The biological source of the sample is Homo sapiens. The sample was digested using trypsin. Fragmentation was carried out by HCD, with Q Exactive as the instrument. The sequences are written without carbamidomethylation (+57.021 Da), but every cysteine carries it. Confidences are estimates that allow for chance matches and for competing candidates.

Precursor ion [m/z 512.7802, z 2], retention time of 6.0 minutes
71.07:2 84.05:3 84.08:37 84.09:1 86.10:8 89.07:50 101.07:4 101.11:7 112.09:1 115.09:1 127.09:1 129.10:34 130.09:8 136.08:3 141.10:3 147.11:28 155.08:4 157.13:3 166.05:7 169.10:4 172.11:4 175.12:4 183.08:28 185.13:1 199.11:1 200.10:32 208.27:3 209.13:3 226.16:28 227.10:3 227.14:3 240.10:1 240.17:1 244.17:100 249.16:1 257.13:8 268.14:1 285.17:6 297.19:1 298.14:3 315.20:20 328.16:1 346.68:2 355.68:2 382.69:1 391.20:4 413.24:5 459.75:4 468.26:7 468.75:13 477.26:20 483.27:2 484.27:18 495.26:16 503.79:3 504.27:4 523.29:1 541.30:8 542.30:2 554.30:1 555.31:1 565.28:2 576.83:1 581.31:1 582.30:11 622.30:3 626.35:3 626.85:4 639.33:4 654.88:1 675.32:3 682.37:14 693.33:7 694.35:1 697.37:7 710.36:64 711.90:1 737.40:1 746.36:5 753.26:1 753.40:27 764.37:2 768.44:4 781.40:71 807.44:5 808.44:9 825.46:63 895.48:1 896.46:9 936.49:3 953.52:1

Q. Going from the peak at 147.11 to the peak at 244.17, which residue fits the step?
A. Observed 97.06, residue mass 97.05, matched to proline (P).

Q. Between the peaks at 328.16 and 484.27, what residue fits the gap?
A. A difference of 156.11 is observed; it matches arginine (R), residue mass 156.10.

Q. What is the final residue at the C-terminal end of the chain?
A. K, that is, lysine.

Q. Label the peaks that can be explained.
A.
147.11 → y1
244.17 → y2
315.20 → y3
541.30 → y5
768.44 → y7
825.46 → y8
413.24 → y8²⁺
953.52 → y9
477.26 → y9²⁺
200.10 → b2
257.13 → b3
328.16 → b4
484.27 → b5
581.31 → b6
710.36 → b7
355.68 → b7²⁺
781.40 → b8
391.20 → b8²⁺
129.10 → y1-H2O
130.09 → y1-NH3
226.16 → y2-H2O
227.14 → y2-NH3
297.19 → y3-H2O
523.29 → y5-H2O
807.44 → y8-H2O
808.44 → y8-NH3
936.49 → y9-NH3
468.26 → y9-H2O²⁺
468.75 → y9-NH3²⁺
183.08 → b2-NH3
240.10 → b3-NH3
693.33 → b7-NH3
346.68 → b7-H2O²⁺
764.37 → b8-NH3
382.69 → b8-NH3²⁺
172.11 → a2
682.37 → a7
753.40 → a8
504.27 → p-NH3²⁺
141.10 → int AP-CO
169.10 → int AP
199.11 → int PE-CO
227.10 → int PE
285.17 → int GAR
298.14 → int PEA
84.05 → imm. E-H2O
84.08 → imm. K-NH3
101.07 → imm. Q
101.11 → imm. K
112.09 → imm. R-NH3

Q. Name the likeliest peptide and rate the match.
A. AQGARPEAPK 99%